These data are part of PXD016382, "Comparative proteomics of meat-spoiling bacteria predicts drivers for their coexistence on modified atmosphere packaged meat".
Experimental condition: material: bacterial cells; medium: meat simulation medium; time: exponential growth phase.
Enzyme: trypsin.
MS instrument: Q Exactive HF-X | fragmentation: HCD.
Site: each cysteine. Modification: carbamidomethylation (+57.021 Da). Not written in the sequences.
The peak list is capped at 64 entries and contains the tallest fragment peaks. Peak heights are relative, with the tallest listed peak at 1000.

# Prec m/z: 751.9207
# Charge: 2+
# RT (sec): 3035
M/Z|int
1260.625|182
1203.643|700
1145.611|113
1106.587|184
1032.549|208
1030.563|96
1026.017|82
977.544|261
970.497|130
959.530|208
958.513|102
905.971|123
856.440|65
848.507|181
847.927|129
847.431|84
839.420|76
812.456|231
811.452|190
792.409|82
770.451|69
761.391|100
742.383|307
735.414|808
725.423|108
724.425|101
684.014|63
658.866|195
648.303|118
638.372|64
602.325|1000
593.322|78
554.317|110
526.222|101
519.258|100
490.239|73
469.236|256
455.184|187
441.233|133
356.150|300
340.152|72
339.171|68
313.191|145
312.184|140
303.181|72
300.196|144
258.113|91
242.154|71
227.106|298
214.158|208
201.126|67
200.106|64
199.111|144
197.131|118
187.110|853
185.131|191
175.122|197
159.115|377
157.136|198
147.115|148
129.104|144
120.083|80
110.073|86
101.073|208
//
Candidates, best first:
1) SVLPEELPYGTAVK 0.90
PTMs: none
Monoisotopic mass: 1501.8028 Da
Precursor error: +16.0 ppm
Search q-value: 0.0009
Source protein: Homoserine kinase (thrB, A0A2X0QYG8)
Stretches of unproven order: S1-V2, P8-V13
Labelled peaks: 129.104 (y1-H2O), 147.115 (y1), 159.115 (a2), 187.110 (b2), 199.111 (int(PE-CO)), 227.106 (int(PE)), 300.196 (b3), 356.150 (int(PEE)), 469.236 (int(LPEE)), 490.239 (int(PYGTA)), 593.322 (y11-H2O++), 602.325 (y11++), 658.866 (y12++), 735.414 (y7), 848.507 (y8), 959.530 (y9-H2O), 977.544 (y9), 1106.587 (y10), 1203.643 (y11)
Probably mixed in: LAQEVQGNEHISALIESEQR/3 at m/z 751.06, with 175.122 (y1), 185.131 (b2), 303.181 (y2), 313.191 (b3), 519.258 (y4), 648.303 (y5), 761.391 (y6), 1032.549 (y9)